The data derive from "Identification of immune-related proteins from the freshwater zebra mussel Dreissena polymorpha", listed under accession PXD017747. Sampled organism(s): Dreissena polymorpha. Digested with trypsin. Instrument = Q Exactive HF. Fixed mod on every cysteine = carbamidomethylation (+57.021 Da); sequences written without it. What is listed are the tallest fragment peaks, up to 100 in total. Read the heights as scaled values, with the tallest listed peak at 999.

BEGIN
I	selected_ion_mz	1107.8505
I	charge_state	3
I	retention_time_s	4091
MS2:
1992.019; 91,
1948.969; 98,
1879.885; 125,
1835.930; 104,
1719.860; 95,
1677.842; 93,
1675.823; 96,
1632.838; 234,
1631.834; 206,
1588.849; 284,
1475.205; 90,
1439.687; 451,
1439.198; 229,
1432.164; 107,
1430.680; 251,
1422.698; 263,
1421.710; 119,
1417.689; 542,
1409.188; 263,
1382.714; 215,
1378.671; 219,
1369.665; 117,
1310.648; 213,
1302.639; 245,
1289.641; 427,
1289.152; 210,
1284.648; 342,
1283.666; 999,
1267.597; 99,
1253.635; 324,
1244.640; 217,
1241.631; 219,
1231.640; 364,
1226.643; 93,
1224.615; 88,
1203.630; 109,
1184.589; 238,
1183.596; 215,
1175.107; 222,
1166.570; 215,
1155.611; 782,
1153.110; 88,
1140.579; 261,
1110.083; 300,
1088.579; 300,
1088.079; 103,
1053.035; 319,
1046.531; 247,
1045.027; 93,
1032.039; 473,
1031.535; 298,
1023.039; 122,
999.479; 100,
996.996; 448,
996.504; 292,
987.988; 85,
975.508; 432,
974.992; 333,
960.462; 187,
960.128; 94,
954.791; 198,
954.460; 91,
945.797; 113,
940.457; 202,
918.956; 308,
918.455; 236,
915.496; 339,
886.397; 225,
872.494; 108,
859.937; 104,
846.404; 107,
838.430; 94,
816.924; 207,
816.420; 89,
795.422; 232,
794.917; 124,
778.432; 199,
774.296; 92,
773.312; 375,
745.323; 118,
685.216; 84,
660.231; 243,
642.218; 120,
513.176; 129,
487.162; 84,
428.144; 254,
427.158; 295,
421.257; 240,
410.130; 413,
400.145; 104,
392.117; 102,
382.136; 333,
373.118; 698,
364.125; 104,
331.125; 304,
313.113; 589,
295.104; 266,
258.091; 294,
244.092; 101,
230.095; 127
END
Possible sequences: unassigned